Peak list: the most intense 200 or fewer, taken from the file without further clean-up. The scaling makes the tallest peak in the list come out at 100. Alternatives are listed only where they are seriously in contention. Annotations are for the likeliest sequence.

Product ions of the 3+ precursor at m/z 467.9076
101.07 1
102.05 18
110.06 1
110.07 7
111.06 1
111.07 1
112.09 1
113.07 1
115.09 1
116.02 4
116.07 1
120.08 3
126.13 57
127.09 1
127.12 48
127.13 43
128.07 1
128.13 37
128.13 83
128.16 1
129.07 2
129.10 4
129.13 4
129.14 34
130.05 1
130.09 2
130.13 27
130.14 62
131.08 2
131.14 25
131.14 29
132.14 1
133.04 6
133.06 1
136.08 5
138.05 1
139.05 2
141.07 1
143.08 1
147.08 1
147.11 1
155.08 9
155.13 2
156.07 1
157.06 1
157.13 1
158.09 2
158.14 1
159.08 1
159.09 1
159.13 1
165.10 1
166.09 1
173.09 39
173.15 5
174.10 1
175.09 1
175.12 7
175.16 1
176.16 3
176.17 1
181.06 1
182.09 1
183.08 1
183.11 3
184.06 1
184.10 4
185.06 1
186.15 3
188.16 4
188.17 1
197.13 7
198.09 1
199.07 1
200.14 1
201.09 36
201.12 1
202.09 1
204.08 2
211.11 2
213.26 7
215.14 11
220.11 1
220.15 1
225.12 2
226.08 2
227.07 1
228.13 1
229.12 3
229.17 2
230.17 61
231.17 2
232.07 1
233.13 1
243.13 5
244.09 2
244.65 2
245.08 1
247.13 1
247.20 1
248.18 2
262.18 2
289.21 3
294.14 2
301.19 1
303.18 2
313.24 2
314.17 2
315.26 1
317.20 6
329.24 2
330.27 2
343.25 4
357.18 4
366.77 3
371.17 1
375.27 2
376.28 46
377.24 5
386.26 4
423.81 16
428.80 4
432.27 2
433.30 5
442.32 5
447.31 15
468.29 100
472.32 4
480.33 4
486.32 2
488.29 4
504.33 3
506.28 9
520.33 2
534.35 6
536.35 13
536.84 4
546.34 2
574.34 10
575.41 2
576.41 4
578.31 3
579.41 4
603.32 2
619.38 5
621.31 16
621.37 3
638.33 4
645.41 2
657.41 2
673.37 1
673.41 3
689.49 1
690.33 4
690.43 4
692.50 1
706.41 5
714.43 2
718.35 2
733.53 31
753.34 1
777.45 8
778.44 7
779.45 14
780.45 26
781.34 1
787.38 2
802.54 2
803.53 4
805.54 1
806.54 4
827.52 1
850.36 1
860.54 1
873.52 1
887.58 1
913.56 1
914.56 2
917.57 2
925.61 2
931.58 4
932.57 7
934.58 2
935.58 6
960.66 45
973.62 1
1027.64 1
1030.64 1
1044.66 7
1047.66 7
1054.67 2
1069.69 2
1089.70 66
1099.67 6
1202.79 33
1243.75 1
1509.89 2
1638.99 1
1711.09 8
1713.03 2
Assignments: 376.28 -> y1, 447.31 -> y2, 534.35 -> y3, 621.37 -> y4, 377.24 -> b1, 506.28 -> b2, 621.31 -> b3, 781.34 -> b4, 850.36 -> b5-H2O, 753.34 -> a4, 102.05 -> E immonium, 120.08 -> F immonium, 133.04 -> C(cam) immonium, 230.17 -> whole tag, 126.13 -> reporter, 127.12 -> reporter, 127.13 -> reporter, 128.13 -> reporter, 128.13 -> reporter, 129.13 -> reporter, 129.14 -> reporter, 130.13 -> reporter, 130.14 -> reporter, 131.14 -> reporter, 131.14 -> reporter, 132.14 -> reporter M+1, 231.17 -> whole tag M+1
Peptide: (tmt)-FEDC(cam)SSAK(tmt)
Confidence: 90%
Molecular formula: C54[13C]8H98N12[15N]2O20S; Backbone bonds with an ion: 7 of 7; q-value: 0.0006; Order not shown by the fragments: none

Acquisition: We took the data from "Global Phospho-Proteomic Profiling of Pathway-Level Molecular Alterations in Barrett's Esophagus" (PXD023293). The sample analysed here came from Homo sapiens. The sample: material: esophageal biopsy; multiplexed: Barrett's esophagus, paired adjacent normal and non-Barrett's control biopsies. The digest was prepared with trypsin. The instrument used was Q Exactive HF-X. Multiply charged fragments may be listed at their singly charged m/z, since the data were charge-deconvoluted.